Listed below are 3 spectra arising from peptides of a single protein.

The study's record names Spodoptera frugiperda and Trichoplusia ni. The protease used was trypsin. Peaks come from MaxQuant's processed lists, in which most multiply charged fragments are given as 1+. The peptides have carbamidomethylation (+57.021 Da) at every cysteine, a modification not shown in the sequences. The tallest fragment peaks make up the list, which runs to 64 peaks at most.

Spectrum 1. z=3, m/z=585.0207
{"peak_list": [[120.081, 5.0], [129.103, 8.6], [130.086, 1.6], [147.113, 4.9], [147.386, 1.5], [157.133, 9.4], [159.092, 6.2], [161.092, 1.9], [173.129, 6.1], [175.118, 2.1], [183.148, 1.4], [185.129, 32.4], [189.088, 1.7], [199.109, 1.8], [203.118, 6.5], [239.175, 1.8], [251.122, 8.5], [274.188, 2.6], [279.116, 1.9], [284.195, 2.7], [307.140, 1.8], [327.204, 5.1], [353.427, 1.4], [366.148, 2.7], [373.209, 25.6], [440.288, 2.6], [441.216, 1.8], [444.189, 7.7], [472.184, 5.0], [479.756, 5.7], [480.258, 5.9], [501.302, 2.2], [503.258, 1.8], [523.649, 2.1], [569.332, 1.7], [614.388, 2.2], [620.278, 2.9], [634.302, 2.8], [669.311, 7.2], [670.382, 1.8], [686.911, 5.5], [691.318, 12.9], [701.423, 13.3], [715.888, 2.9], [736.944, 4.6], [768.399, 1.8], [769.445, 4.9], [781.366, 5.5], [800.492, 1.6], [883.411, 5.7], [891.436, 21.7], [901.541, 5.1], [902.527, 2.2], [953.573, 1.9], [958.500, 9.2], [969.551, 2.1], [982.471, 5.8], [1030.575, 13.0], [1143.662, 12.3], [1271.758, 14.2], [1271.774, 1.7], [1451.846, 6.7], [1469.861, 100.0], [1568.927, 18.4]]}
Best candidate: LAVPTKLETVSIKPEK (confidence 0.99)
Fragment matches:
* 1469.861 = y(13)
* 185.129 = b(2)
* 373.209 = y(3)
* 1568.927 = y(14)
* 1271.758 = y(11)
* 701.423 = y(6)
* 1030.575 = y(9)
* 1143.662 = y(10)
* 157.133 = a(2)
* 129.103 = y(1)-H2O
* 1451.846 = y(13)-H2O
* 686.911 = y(12)++
* 901.541 = y(8)
* 327.204 = int. PTK
* 147.113 = y(1)
* 284.195 = b(3)
* 440.288 = int. PTKL
* 614.388 = y(5)
* 501.302 = y(4)
* 523.649 = y(14)+++
* 953.573 = b(9)
* 670.382 = int. PTKLET
* 199.109 = int. PT
* 569.332 = int. PTKLE
* 130.086 = y(1)-NH3
* 800.492 = y(7)

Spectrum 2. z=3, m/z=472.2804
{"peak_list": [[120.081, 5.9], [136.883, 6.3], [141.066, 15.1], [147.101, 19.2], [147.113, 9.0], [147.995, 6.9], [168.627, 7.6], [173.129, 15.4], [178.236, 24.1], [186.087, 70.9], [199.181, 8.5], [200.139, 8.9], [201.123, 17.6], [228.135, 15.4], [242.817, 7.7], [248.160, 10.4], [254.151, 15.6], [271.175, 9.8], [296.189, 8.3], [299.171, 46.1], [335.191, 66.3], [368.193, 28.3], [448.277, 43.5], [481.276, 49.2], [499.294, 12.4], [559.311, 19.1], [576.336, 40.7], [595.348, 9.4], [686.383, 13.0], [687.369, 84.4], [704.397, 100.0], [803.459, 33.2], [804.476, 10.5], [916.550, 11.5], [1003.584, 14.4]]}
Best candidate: ANILSLVQQLSTK (confidence 0.99)
Fragment matches:
* 704.397 = y(6)
* 687.369 = y(6)-NH3
* 186.087 = b(2)
* 335.191 = y(3)
* 481.276 = b(5)-H2O
* 299.171 = b(3)
* 448.277 = y(4)
* 576.336 = y(5)
* 803.459 = y(7)
* 559.311 = y(5)-NH3
* 201.123 = int. LS
* 173.129 = int. LS-CO
* 228.135 = int. NI
* 1003.584 = y(9)
* 686.383 = y(6)-H2O
* 499.294 = b(5)
* 916.550 = y(8)
* 248.160 = y(2)
* 271.175 = a(3)
* 595.348 = b(6)-NH3
* 147.113 = y(1)
* 200.139 = int. NI-CO

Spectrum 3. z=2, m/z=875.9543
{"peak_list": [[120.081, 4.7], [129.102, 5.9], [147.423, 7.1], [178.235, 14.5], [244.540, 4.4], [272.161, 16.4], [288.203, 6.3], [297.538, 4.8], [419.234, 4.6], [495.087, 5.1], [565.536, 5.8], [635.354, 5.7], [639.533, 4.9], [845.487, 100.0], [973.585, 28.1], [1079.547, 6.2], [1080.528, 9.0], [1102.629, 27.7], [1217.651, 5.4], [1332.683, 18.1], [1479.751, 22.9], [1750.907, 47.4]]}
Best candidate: SAIFDDEKPIFAEIR (confidence 0.99)
Fragment matches:
* 845.487 = y(7)
* 1750.907 = precursor
* 973.585 = y(8)
* 1102.629 = y(9)
* 1479.751 = y(12)
* 1332.683 = y(11)
* 272.161 = b(3)
* 288.203 = y(2)
* 635.354 = y(5)
* 1217.651 = y(10)
* 120.081 = imm(F)
* 419.234 = b(4)

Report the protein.
Ribosomal L1 domain-containing protein CG13096 (LOC113492171, A0A7E5VAL6, Trichoplusia ni).

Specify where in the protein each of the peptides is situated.
LAVPTKLETVSIKPEK (43-58), SAIFDDEKPIFAEIR (108-122), ANILSLVQQLSTK (284-296).

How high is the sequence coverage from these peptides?
11% coverage, from 44 of 405 residues.